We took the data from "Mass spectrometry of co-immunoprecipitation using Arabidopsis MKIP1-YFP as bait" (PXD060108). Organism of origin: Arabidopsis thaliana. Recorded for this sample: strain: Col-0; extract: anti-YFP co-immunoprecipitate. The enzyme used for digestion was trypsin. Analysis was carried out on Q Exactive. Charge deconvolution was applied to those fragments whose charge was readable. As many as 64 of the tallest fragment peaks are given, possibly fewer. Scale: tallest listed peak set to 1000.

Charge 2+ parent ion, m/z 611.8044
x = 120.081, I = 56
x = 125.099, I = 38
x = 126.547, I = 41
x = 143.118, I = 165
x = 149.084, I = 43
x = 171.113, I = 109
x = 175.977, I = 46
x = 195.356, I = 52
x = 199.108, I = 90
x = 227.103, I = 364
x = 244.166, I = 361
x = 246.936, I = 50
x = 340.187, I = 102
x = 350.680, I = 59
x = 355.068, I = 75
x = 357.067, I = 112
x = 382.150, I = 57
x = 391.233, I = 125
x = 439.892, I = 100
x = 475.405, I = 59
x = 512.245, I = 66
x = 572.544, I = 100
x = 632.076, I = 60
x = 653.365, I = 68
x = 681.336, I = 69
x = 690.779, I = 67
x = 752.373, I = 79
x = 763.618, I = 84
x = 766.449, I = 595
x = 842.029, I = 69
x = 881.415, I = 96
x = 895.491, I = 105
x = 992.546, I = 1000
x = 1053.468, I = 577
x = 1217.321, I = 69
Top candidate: DDPELYVFPK (50%); else DDPEIYVFPK (50%)
Mass alone cannot separate the I and L versions.
Measured neutral mass: 1221.594 Da
What each peak is (best match): Imm-F = 120.081; int PE-28 = 199.108; int PE = 227.103; y2 = 244.166; int PEL = 340.187; y3 = 391.233; y5 = 653.365; y6 = 766.449; y7 = 895.491; y8 = 992.546